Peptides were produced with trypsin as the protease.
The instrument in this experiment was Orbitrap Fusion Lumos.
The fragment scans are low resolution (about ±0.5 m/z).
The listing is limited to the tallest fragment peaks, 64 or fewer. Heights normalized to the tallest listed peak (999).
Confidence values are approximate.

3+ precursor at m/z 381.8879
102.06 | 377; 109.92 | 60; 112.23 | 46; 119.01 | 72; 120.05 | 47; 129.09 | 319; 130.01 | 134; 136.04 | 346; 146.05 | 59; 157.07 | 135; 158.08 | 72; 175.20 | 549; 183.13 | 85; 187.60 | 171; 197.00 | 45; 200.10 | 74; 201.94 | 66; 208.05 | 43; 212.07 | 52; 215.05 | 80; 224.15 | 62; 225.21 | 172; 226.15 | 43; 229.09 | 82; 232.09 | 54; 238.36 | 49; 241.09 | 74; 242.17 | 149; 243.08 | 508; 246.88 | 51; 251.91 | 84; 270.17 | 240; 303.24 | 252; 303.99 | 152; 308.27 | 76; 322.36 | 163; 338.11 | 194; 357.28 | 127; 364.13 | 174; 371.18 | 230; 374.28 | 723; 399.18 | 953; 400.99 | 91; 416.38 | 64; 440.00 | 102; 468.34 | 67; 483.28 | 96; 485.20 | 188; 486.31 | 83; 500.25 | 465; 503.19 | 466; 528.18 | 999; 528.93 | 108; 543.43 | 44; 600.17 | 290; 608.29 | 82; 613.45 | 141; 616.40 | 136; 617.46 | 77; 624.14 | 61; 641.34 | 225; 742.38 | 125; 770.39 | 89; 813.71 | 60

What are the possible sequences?
RLEELEAKR
Assignment confidence: very high, 99%
Could also be: none

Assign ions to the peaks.
129.09 = a1, 136.04 = b2^2, 157.07 = y1-H2O, 175.20 = y1, 187.60 = y3^2, 242.17 = a2, 270.17 = b2, 303.24 = y2, 371.18 = a3, 374.28 = y3, 399.18 = b3, 485.20 = b8^2 or y8-H2O^2, 503.19 = y4, 528.18 = b4, 616.40 = y5, 641.34 = b5, 770.39 = b6

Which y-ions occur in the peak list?
y1, y2, y3, y4 and y5.